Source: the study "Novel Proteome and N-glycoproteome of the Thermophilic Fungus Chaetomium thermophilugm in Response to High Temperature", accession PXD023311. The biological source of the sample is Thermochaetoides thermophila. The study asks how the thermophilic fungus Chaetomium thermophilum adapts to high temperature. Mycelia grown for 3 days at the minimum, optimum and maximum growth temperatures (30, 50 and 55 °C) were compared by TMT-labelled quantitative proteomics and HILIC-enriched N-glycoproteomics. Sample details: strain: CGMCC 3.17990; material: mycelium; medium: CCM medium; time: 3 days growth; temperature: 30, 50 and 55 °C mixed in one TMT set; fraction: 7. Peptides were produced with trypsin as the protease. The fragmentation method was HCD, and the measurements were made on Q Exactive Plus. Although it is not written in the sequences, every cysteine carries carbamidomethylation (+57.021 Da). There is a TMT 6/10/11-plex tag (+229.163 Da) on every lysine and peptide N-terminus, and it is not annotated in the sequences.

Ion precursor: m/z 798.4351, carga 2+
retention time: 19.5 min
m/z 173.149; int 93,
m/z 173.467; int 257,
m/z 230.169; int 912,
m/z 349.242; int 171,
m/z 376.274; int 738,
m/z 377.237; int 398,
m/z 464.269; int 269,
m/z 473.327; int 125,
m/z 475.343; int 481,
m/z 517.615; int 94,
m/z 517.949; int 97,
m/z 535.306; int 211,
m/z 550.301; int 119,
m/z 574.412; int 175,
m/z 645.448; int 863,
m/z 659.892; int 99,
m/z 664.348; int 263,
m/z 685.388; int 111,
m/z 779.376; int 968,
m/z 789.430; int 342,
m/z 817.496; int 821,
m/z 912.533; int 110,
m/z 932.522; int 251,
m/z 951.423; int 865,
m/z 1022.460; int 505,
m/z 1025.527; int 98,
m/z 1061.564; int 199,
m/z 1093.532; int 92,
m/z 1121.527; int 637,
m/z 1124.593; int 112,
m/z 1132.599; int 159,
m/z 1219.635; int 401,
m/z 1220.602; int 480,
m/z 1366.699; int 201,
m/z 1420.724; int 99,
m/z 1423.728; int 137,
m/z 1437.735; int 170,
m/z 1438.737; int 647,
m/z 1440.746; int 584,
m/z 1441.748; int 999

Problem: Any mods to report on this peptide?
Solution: No modifications to list.

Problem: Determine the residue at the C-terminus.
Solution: K = lysine.

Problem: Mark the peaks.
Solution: 779.376 b5 | 230.169 whole tag | 951.423 b7 | 645.448 y4 | 817.496 y6 | 376.274 y1 | 1121.527 b9 | 1022.460 b8 | 475.343 y2 | 1220.602 b10 | 1219.635 y10 | 377.237 b1 | 789.430 precursor-H2O++ | 464.269 b2 | 664.348 b4 | 932.522 y7 | 535.306 b3 | 1061.564 y8 | 574.412 y3 | 349.242 a1 | 1132.599 y9 | 1093.532 a9

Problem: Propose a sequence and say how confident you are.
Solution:
#1 FSAEDGDAVVK 0.99

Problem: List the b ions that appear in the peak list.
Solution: b1, b2, b3, b4, b5, b7, b8, b9 and b10.

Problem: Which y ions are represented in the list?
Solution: y1, y2, y3, y4, y6, y7, y8, y9 and y10.